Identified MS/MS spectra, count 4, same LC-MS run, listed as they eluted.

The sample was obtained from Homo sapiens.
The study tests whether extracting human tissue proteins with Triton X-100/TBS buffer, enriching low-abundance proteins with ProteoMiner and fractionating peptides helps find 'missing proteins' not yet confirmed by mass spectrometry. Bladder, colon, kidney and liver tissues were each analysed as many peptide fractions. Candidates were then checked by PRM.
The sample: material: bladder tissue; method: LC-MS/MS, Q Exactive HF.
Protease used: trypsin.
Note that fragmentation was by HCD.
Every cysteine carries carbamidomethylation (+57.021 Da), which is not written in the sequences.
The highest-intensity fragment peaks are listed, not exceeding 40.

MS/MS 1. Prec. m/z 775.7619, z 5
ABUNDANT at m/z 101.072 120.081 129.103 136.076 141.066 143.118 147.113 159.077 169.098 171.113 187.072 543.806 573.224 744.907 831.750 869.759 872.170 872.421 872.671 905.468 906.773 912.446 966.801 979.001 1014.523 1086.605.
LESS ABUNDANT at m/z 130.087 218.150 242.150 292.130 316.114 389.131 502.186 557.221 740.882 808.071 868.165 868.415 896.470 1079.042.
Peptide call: GESDPAYQQYQDAANNLREDYKFHHTFSTEIAK via the M+1 peak (confidence 90%)
Modified residues: none
Monoisotopic mass: 3872.7667 Da
Species: Homo sapiens
Neutral mass: 3873.773 Da (M+1 peak)
Interpreted peaks:
* 101.072 = immonium Q
* 120.081 = immonium F
* 129.103 = y1-H2O
* 130.087 = y1-NH3
* 136.076 = immonium Y
* 147.113 = y1
* 159.077 = a2
* 187.072 = b2
* 218.150 = y2
* 389.131 = b4
* 557.221 = b6
* 869.759 = y22³⁺
* 896.470 = y8
* 912.446 = y23³⁺
* 966.801 = y24³⁺

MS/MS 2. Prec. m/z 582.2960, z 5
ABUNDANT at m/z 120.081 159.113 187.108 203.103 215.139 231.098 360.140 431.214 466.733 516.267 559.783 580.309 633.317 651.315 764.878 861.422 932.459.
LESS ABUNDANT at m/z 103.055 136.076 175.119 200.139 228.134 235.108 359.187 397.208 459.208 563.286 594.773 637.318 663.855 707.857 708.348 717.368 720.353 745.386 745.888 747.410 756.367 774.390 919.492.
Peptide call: TEEVKQDKDDIINIFSVASGHLYER via the M+1 peak (confidence 90%)
Modified residues: none
Monoisotopic mass: 2905.4458 Da
Species: Homo sapiens
Neutral mass: 2906.444 Da (M+1 peak)
Interpreted peaks:
* 120.081 = immonium F
* 136.076 = immonium Y
* 159.113 = internal SV-CO
* 175.119 = y1
* 187.108 = internal SV
* 200.139 = internal IN-CO
* 203.103 = a2
* 228.134 = internal IN
* 231.098 = b2
* 235.108 = internal FS
* 359.187 = y5²⁺
* 360.140 = b3
* 431.214 = y7²⁺
* 459.208 = b4
* 466.733 = y8²⁺
* 516.267 = y9²⁺
* 559.783 = y10²⁺
* 563.286 = y4-NH3
* 580.309 = y4
* 594.773 = b10²⁺
* 633.317 = y11²⁺
* 651.315 = b11²⁺
* 707.857 = b12²⁺
* 717.368 = y5
* 764.878 = b13²⁺
* 774.390 = y6
* 861.422 = y7
* 932.459 = y8

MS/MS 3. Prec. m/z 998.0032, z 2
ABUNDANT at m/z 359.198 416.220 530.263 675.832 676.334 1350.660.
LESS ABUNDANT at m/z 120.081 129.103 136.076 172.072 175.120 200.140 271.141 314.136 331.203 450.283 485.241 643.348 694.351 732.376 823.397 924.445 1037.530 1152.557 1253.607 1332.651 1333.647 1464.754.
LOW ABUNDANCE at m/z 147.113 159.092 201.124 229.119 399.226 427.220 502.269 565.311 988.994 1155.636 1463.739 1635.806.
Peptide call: LFVGN[Deamidated]LPTDITEEDFKR (confidence 98%)
Modified residues: deamidation on N5
Monoisotopic mass: 1993.9997 Da
Species: Homo sapiens
Neutral mass: 1993.992 Da
Interpreted peaks:
* 120.081 = immonium F
* 175.120 = y1
* 201.124 = internal N[Deamidated]L-CO
* 229.119 = internal N[Deamidated]L
* 314.136 = internal PTD
* 427.220 = internal N[Deamidated]LPT
* 450.283 = y3
* 565.311 = y4
* 675.832 = y11²⁺
* 676.334 = y11²⁺+i
* 694.351 = y5
* 732.376 = y12²⁺
* 823.397 = y6
* 924.445 = y7
* 1037.530 = y8
* 1152.557 = y9
* 1253.607 = y10
* 1332.651 = y11-H2O
* 1333.647 = y11-H2O+i
* 1350.660 = y11
* 1463.739 = y12
* 1464.754 = y12+i
* 1635.806 = y14

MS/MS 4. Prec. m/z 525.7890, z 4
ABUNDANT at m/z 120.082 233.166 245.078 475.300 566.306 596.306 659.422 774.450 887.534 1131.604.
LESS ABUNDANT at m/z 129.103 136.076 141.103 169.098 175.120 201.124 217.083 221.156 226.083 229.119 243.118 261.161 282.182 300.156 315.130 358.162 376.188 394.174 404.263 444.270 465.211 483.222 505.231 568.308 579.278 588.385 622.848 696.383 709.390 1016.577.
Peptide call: ENAPAIIFIDEIDAIATKR (confidence 99%)
Modified residues: none
Monoisotopic mass: 2099.1263 Da
Species: Homo sapiens
Neutral mass: 2099.127 Da
Interpreted peaks:
* 120.082 = immonium F
* 141.103 = internal AP-CO
* 169.098 = internal AP
* 175.120 = y1
* 201.124 = internal ID-CO
* 217.083 = internal DE-CO
* 226.083 = b2-H2O
* 229.119 = internal ID
* 233.166 = internal IF-CO
* 245.078 = internal DE
* 261.161 = internal IF
* 282.182 = internal PAI
* 300.156 = internal IDA
* 315.130 = b3
* 358.162 = internal IDE
* 376.188 = internal FID
* 394.174 = b4-H2O
* 404.263 = y3
* 444.270 = y8²⁺
* 465.211 = b5-H2O
* 475.300 = y4
* 483.222 = b5
* 505.231 = internal FIDE
* 566.306 = y10²⁺
* 568.308 = a6
* 579.278 = b6-NH3
* 588.385 = y5
* 596.306 = b6
* 622.848 = y11²⁺
* 659.422 = y6
* 696.383 = y12²⁺
* 709.390 = b7
* 774.450 = y7
* 887.534 = y8
* 1016.577 = y9
* 1131.604 = y10